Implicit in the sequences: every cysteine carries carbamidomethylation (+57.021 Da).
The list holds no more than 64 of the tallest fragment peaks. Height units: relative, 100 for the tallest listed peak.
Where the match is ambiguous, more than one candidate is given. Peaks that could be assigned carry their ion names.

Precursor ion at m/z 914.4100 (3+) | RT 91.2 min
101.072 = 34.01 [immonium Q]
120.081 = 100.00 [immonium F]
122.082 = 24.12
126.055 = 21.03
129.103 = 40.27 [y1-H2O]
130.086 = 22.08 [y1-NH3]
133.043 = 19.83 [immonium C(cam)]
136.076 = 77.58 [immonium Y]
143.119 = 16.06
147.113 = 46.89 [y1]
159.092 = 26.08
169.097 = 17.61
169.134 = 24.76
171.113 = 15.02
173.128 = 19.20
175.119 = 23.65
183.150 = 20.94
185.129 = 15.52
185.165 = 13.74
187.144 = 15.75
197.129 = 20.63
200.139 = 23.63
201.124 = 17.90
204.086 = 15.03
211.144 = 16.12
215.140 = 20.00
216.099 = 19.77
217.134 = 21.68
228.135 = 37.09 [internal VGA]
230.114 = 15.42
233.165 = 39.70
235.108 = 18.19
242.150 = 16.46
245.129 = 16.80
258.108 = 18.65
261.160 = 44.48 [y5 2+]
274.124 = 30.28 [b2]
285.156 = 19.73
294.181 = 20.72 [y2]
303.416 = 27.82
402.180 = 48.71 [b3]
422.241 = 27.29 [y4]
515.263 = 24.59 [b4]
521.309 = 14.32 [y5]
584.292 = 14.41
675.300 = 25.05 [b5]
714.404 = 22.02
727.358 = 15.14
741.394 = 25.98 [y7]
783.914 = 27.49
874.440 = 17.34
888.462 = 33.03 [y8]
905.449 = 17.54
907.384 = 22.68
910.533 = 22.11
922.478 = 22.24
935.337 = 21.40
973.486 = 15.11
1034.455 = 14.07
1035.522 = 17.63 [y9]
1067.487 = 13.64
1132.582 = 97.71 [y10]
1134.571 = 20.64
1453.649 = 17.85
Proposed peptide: LCQLCPGCGCSSTQPFFGYVGAFK
How sure: near certain
Modified residues: only the fixed ones; Molecular formula: C120H177N31O35S4; Theoretical neutral mass: 2740.1906 Da; Intensity explained: 48%; Backbone bonds with an ion: 12 of 23; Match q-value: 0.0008; Precursor neutral mass: 2740.208 Da

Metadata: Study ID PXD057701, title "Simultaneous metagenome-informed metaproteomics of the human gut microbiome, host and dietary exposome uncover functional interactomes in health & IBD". Species in the dataset: Homo sapiens and Mus musculus. The protein sample was treated with trypsin for digestion. The experiment used HCD for fragmentation.